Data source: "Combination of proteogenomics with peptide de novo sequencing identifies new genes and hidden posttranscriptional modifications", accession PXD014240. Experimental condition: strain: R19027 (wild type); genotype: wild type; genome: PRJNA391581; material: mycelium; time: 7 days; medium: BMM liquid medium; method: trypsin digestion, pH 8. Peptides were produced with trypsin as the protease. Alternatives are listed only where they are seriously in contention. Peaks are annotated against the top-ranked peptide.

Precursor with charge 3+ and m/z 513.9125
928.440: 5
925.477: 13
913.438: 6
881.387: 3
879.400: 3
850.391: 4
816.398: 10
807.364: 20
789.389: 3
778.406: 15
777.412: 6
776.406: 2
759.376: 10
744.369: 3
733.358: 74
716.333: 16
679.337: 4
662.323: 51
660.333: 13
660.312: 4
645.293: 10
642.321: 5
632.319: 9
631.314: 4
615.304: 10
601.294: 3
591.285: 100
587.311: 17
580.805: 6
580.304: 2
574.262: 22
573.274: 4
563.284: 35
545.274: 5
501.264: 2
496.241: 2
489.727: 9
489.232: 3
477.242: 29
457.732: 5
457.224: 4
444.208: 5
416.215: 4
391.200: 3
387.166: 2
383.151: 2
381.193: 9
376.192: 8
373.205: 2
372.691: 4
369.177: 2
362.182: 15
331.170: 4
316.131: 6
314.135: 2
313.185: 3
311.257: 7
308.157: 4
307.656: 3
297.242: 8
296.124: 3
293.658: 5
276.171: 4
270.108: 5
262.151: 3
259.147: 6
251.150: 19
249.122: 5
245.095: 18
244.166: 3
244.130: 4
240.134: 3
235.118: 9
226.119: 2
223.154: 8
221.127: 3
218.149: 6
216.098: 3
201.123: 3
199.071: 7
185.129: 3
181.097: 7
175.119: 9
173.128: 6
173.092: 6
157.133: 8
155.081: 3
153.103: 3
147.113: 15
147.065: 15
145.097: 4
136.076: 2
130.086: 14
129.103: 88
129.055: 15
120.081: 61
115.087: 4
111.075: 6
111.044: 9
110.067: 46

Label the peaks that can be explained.
immonium F = 120.081, internal TA-CO = 145.097, internal TA-H2O = 155.081, internal TA = 173.092, y1 = 175.119, internal NT = 216.098, internal KD = 244.130, internal PM(ox) = 245.095, b2-NH3 = 259.147, y2 = 262.151, b2 = 276.171, internal APM(ox) = 316.131, y3 = 376.192, b3 = 391.200, internal KDTA = 416.215, y9-CH4SO++ = 457.224, y4 = 477.242, y9++ = 489.232, b5-H2O = 545.274, b5 = 563.284, y5-H2O = 573.274, y5-NH3 = 574.262, y5 = 591.285, b6-H2O = 642.321, y6-NH3 = 645.293, b6 = 660.333, y6 = 662.323, y7-NH3 = 716.333, y7 = 733.358, b7 = 807.364, y8-CH4SO = 816.398

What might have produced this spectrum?
FKDTAPM(ox)AANTNSR
Certainty: 0.99
Not ruled out: none

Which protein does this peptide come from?
Uncharacterized protein (SMACR_08461, A0A8S8ZEN4), residues 489 to 502.